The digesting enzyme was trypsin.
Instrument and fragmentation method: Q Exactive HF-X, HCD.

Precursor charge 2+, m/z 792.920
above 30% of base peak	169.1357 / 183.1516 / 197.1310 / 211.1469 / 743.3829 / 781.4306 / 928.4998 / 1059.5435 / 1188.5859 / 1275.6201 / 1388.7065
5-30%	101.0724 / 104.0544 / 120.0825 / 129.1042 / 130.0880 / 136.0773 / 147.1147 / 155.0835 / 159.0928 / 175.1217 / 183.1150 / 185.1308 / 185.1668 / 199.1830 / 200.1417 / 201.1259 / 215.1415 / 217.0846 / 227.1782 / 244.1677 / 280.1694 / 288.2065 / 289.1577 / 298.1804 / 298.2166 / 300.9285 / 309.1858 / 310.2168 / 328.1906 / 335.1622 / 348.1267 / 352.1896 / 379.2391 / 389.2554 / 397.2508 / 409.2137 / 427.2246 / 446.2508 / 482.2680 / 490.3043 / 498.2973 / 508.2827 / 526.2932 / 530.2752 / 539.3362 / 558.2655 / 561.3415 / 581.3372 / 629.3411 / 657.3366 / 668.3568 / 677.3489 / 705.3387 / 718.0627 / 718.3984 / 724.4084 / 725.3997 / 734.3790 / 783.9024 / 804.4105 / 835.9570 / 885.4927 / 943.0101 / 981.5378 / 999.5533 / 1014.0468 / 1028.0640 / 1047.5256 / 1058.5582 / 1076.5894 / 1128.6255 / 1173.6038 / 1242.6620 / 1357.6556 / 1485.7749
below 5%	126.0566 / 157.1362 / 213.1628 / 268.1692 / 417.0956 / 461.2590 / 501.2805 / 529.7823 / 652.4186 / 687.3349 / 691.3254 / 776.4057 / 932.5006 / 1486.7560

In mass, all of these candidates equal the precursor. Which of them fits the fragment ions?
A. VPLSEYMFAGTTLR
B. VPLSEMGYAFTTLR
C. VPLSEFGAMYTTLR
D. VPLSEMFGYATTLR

Option D, VPLSEMFGYATTLR.

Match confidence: 0.99
Fragment matches:
- 104.05: imm M
- 120.08: imm F
- 136.08: imm Y
- 169.14: a2
- 175.12: y1
- 183.12: internal LS-H2O
- 183.15: internal PL-CO
- 197.13: b2
- 201.13: internal LS
- 211.15: internal PL
- 215.14: internal TL
- 217.08: internal SE
- 280.17: internal PLS-H2O
- 288.21: y2
- 298.18: internal PLS
- 310.22: b3
- 348.13: internal SEM
- 379.24: b4-H2O
- 389.26: y3
- 397.25: b4
- 427.22: internal PLSE
- 490.30: y4
- 498.30: a5
- 508.28: b5-H2O
- 526.29: b5
- 530.28: y9^2+
- 558.27: internal PLSEM
- 561.34: y5
- 629.34: a6
- 657.34: b6
- 705.34: internal PLSEMF
- 724.41: y6
- 734.38: y13-H2O^2+
- 743.38: y13^2+
- 776.41: a7
- 781.43: y7
- 804.41: b7
- 928.50: y8
- 1059.54: y9
- 1188.59: y10
- 1275.62: y11
- 1388.71: y12